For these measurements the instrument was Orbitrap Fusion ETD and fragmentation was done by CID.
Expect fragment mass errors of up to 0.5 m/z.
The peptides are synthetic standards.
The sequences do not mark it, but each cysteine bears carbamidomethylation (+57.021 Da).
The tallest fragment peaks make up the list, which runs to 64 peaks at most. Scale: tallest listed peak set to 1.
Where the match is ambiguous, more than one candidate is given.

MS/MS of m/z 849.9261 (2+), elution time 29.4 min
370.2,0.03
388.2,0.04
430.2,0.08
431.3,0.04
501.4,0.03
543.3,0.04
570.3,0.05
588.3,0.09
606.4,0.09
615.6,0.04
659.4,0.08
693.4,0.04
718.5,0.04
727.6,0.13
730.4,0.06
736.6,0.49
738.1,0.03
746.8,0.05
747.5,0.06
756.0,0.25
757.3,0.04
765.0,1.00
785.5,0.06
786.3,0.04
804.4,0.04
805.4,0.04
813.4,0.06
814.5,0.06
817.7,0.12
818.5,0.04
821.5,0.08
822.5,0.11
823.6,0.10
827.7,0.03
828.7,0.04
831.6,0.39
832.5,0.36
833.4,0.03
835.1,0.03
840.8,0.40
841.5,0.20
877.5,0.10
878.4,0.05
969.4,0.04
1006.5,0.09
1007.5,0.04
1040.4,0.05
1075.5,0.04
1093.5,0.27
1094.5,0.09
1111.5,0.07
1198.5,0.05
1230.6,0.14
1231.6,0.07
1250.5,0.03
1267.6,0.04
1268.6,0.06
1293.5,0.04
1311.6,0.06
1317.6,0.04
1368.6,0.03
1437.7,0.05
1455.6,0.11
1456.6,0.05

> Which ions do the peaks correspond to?
- y4, 388.2
- y5, 501.4
- y7, 659.4
- y8, 730.4
- y9, 877.5
- y10, 1006.5
- y11, 1093.5
- y12, 1230.6
- y13, 1317.6
- y15++, 736.6
- y16++, 765.0
- y17++, 821.5
- b7, 606.4
- b8, 693.4
- b9, 822.5
- b10, 969.4
- b11, 1040.4
- b12, 1111.5
- b13, 1198.5
- b14, 1311.6
- b15, 1368.6
- b16, 1455.6
- y4-H2O, 370.2
- y6-H2O, 570.3
- y11-H2O, 1075.5
- y15-H2O++, 727.6
- y16-H2O++, 756.0
- b9-H2O, 804.4
- b16-H2O, 1437.7
- y6 or b7-H2O, 588.3
- precursor-H2O++, 840.8
- y9 M+1, 878.4
- y10 M+1, 1007.5
- y11 M+1, 1094.5
- y12 M+1, 1231.6
- b16 M+1, 1456.6

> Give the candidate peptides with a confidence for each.
GIGPGSHSEFAASIGSPK (0.99)

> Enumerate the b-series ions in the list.
b7, b8, b9, b10, b11, b12, b13, b14, b15 and b16.

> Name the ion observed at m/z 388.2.
Assignment for m/z 388.2: y4, i.e. the last 4 residues (GSPK), charge 1+.